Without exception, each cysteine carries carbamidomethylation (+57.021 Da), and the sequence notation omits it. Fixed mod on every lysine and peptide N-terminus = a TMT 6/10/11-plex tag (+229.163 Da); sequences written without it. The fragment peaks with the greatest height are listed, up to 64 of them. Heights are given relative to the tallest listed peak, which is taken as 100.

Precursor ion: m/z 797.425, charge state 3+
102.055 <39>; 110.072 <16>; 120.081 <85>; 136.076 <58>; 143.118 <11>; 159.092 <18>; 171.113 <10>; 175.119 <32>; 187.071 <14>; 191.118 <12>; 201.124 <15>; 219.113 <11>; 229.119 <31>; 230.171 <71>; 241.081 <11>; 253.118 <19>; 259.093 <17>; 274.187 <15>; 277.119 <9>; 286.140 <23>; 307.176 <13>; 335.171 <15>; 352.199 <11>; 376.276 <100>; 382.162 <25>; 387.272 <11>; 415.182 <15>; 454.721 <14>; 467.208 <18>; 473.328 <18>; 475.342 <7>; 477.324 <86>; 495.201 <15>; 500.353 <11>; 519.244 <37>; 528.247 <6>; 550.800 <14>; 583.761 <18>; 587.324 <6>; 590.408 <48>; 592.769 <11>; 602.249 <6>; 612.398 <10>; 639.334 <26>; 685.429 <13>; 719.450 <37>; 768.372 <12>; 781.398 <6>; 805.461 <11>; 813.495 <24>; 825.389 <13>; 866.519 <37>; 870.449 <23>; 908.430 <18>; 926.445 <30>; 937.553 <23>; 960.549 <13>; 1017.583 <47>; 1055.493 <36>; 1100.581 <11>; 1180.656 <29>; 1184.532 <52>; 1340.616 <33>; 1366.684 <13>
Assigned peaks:
  102.055 imm. E
  120.081 imm. F
  143.118 internal GL-CO
  171.113 internal GL
  187.071 internal EG
  191.118 internal AF-CO
  201.124 internal EV-CO
  219.113 internal AF
  229.119 internal EV
  230.171 whole tag
  241.081 internal EE-H2O
  259.093 internal EE
  277.119 internal FE
  286.140 internal EVG
  376.276 y1
  415.182 internal EEVG
  477.324 y2
  590.408 y3
  639.334 b3
  719.450 y4
  768.372 b4
  825.389 b5
  866.519 y5
  908.430 b6-H2O
  926.445 b6
  937.553 y6
  1055.493 b7
  1184.532 b8
  1340.616 b10
Shortlist:
1) FFDEGTEEVGLAFEITK, probability 0.99
Modified residues: only the fixed ones | Calculated monoisotopic mass: 2389.2459 Da | Intensity explained: 60% | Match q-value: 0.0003 | Protein's organism: Felis catus | Observed mass: 2389.253 Da | Order not fixed by the main ion series: F1-D3, V9-G10

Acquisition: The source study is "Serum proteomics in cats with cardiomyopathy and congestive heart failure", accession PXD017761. This one is from Felis catus. Conditions of this sample: material: serum. The digestion used trypsin. Mass spectrometer: Q Exactive.